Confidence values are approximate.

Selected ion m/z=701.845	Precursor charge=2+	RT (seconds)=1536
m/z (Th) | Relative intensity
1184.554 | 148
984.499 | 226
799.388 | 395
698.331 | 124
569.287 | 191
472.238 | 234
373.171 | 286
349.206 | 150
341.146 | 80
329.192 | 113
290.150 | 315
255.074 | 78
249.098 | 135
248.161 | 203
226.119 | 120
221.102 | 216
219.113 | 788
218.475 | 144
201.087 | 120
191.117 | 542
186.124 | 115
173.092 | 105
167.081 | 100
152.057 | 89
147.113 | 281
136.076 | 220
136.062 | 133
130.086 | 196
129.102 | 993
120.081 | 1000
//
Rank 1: FAAEGKTEGYTTK
P(correct): 0.99
Calculated monoisotopic mass: 1401.6776 Da
Matched intensity: 76%
Precursor neutral mass: 1401.675 Da
Cleavage: one end was not made by the enzyme
Stretches of unproven order: F1-A2, G5-K6, G9-Y10
Peaks accounted for:
147.113,y1+
248.161,y2+
349.206,y3+
569.287,y5+
698.331,y6+
799.388,y7+
984.499,y9+
219.113,b2+
290.150,b3+
129.102,y1-H2O+
130.086,y1-NH3+
191.117,a2+
173.092,internal AE-CO
186.124,internal GK
201.087,internal AE
120.081,immonium F
136.076,immonium Y

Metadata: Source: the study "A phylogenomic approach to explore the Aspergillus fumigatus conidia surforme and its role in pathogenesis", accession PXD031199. Recorded for this sample: material: conidial surface peptides (trypsin shaving); medium: potato dextrose agar. Proteolysis was carried out with trypsin. Spectrometer: Q Exactive HF.